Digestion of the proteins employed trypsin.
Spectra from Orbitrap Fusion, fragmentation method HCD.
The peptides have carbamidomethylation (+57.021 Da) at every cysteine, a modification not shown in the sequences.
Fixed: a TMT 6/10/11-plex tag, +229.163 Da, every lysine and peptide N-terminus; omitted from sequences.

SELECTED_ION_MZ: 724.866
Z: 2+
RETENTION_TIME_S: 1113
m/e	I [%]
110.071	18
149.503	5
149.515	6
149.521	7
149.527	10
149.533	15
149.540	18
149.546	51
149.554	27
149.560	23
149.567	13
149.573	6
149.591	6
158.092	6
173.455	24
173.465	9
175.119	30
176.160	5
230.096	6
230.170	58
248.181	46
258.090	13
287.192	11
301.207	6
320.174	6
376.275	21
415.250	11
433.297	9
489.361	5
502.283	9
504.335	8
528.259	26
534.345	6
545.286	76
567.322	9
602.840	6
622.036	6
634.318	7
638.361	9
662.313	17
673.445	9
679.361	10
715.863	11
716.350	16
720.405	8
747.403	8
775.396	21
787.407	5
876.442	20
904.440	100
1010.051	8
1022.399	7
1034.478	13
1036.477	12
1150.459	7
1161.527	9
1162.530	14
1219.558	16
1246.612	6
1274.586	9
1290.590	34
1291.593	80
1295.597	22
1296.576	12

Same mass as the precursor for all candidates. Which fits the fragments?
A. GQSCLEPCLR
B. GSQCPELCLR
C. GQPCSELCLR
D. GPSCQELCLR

GQSCLEPCLR (A). Tally of matched b and y ions: 12 for A, 8 for B, 7 for C and 5 for D.

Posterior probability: 99%
Annotated peaks:
mz,ion
158.092,y1-NH3
175.119,y1
230.170,intact tag
287.192,b1
415.250,b2
502.283,b3
528.259,y4-NH3
545.286,y4
634.318,a4
662.313,b4
715.863,precursor-H2O(2+)
716.350,precursor-NH3(2+)
747.403,a5
775.396,b5
787.407,y6
876.442,a6
904.440,b6
1034.478,y8
1161.527,b8
1162.530,y9